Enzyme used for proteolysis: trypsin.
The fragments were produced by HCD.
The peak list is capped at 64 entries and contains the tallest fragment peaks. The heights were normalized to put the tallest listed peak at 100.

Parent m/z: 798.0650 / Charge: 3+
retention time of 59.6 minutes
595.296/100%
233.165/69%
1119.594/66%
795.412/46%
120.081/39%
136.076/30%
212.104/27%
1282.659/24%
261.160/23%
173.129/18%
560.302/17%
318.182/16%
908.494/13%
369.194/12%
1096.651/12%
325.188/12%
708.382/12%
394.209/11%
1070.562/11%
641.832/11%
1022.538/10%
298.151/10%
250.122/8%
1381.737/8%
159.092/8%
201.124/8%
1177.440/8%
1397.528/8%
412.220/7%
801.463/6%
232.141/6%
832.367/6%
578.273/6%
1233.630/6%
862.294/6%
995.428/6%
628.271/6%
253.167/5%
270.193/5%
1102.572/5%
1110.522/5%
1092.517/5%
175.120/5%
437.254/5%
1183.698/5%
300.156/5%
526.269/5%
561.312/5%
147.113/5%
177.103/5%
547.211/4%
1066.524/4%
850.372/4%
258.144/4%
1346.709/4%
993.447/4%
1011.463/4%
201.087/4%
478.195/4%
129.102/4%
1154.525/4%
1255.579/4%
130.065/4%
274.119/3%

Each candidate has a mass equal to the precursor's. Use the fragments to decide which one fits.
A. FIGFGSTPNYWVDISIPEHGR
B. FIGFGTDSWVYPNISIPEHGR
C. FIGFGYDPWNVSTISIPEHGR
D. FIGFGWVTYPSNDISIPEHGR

FIGFGTDSWVYPNISIPEHGR, listed as B. b and y ions matched: 11 for A, 18 for B, 11 for C and 11 for D.

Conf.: very high
Ions assigned: 120.081 -> immonium F, 136.076 -> immonium Y, 159.092 -> immonium W, 173.129 -> int(IS-CO), 175.120 -> y1, 201.124 -> int(IS), 212.104 -> int(PN), 232.141 -> y2, 233.165 -> a2, 261.160 -> b2, 274.119 -> int(SW), 298.151 -> y5++, 318.182 -> b3, 325.188 -> int(PNI), 412.220 -> int(PNIS), 560.302 -> y10++, 578.273 -> y5-NH3, 595.296 -> y5, 641.832 -> y11++, 708.382 -> y6, 795.412 -> y7, 908.494 -> y8, 993.447 -> b9-H2O, 1011.463 -> b9, 1022.538 -> y9, 1066.524 -> y19++, 1092.517 -> b10-H2O, 1102.572 -> y10-NH3, 1110.522 -> b10, 1119.594 -> y10, 1255.579 -> b11-H2O, 1282.659 -> y11, 1381.737 -> y12